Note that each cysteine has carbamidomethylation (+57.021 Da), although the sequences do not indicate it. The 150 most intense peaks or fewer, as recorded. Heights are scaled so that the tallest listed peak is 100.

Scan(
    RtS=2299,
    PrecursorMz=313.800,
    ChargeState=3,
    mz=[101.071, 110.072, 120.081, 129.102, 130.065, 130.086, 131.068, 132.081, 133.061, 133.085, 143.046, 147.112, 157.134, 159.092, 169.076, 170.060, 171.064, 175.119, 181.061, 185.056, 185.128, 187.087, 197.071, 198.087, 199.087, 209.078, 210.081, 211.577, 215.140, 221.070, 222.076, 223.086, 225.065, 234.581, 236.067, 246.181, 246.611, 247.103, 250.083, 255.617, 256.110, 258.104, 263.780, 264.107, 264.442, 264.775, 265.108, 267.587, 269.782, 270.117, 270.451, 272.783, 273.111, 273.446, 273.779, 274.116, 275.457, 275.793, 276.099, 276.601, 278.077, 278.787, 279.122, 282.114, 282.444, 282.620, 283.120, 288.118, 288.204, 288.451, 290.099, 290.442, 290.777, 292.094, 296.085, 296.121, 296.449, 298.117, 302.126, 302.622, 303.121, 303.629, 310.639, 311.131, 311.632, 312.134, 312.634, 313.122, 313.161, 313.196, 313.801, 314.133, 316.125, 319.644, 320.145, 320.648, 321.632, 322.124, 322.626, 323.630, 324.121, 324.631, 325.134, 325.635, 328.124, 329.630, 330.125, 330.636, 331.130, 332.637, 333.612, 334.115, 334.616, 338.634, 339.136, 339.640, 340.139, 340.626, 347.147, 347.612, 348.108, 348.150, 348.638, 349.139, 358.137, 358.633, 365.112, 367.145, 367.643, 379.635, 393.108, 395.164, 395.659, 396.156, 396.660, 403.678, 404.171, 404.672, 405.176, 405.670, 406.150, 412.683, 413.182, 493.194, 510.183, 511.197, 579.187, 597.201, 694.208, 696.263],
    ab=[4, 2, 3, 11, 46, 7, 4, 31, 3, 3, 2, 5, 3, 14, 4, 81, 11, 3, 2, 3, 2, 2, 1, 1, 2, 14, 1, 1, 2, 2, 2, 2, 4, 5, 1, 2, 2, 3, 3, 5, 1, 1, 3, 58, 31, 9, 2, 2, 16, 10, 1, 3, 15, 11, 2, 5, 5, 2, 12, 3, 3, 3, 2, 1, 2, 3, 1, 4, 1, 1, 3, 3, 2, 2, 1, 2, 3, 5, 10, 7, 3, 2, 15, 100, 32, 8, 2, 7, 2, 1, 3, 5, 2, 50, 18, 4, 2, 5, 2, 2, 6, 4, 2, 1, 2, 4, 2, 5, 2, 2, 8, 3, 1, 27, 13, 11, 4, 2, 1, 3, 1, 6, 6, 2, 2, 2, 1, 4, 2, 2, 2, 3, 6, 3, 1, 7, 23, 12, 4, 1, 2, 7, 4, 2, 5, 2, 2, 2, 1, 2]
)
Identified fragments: imm. Q (101.071); y1-H2O (129.102); y1-NH3 (130.086); y1 (147.112); imm. W (159.092); y2 (246.181); y4-H2O(2+) (246.611); y4-NH3(2+) (247.103); y4(2+) (255.617); y6(3+) (275.457); y6(3+) iso1 (275.793); y5-H2O(2+) (310.639); y5-NH3(2+) (311.131); y5-NH3(2+) iso1 (311.632); y5-NH3(2+) iso2 (312.134); y5-NH3(2+) iso3 (312.634); precursor(3+) (313.801); y5(2+) (319.644); y5(2+) iso1 (320.145); y5(2+) iso2 (320.648); internal QPE[Cation:Ca] (393.108); y6-H2O(2+) (403.678); y6-NH3(2+) (404.171); y6-NH3(2+) iso1 (404.672); y6-NH3(2+) iso2 (405.176); y6(2+) (412.683); y6(2+) iso1 (413.182); y4-NH3 (493.194); internal WQPE[Cation:Ca] (579.187); b5 (694.208)
Top hit: DWQPEVK + a calcium ion in place of two protons (+37.947 Da) (site open), probable, 90%
Precursor neutral mass: 938.378 Da

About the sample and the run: Proteins were digested with trypsin. Fragmentation: HCD; instrument: Q Exactive HF.